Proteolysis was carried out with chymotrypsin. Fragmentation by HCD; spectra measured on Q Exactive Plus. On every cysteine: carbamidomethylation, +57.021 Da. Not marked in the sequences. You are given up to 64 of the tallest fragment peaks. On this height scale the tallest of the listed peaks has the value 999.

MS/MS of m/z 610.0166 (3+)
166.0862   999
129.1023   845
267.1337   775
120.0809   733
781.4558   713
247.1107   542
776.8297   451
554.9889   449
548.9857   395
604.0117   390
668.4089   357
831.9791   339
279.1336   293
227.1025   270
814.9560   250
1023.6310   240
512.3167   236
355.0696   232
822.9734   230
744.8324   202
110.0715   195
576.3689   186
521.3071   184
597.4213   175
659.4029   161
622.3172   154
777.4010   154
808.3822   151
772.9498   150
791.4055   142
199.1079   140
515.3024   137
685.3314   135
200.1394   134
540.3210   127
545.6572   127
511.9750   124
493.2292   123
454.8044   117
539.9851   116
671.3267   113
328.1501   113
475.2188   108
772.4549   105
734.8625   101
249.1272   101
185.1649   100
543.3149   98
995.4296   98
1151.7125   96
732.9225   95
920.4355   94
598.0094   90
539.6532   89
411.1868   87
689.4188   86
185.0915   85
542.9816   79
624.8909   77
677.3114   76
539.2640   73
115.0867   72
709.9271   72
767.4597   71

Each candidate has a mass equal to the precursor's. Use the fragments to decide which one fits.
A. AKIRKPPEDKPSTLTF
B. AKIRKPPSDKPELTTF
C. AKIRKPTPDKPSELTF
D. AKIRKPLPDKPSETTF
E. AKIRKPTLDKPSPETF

AKIRKPTLDKPSPETF, listed as E.

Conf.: 0.99
Matched peaks: {"120.0809": "imm F", "166.0862": "y1", "185.0915": "internal PS", "199.1079": "internal PT", "200.1394": "b2", "227.1025": "internal PE", "267.1337": "y2", "328.1501": "internal PET", "411.1868": "internal PSPE", "454.8044": "b8++", "475.2188": "y4-H2O", "493.2292": "y4", "512.3167": "b9++", "576.3689": "b10++", "597.4213": "b5", "604.0117": "precursor-H2O+++", "624.8909": "b11++", "659.4029": "b12-H2O++", "668.4089": "b12++", "677.3114": "y6", "772.4549": "b14-H2O++", "772.9498": "b14-NH3++", "781.4558": "b14++", "814.9560": "y14++", "822.9734": "b15-H2O++", "831.9791": "b15++", "920.4355": "y8", "1023.6310": "b9"}